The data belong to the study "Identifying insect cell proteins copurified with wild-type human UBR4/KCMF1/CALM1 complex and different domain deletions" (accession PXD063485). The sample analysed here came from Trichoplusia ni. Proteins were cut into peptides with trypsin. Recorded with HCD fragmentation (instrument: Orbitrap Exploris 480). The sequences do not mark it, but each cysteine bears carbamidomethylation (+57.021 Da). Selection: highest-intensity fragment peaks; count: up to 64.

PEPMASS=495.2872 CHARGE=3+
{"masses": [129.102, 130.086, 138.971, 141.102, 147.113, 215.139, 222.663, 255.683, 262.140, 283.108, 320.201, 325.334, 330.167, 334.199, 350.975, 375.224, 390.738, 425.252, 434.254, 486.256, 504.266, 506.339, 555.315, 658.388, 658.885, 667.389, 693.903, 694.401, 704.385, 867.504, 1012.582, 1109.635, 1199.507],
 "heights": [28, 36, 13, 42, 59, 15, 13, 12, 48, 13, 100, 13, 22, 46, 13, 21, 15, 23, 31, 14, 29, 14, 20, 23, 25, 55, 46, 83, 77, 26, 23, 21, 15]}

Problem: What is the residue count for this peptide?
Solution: 13 residues long.

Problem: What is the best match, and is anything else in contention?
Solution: {"PATRQLISLELDK": "very high"}

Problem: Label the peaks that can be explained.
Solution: 147.11 y1, 262.14 y2, 375.22 y3, 504.27 y4, 704.39 y6, 658.39 y11²⁺, 693.90 y12²⁺, 667.39 b6, 334.20 b6²⁺, 390.74 b7²⁺, 867.50 b8, 434.25 b8²⁺, 1109.64 b10, 555.32 b10²⁺, 129.10 y1-H2O, 130.09 y1-NH3, 486.26 y4-H2O, 425.25 b8-H2O²⁺, 141.10 a2, 330.17 int SLE, 658.89 y11²⁺ M+1

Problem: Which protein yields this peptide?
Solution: Protein mini spindles isoform X1 (LOC113499822, A0A7E5W6N2), residues 778 to 790.

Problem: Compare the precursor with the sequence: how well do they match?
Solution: The theoretical m/z is 495.2875, which gives an error of -0.6 ppm.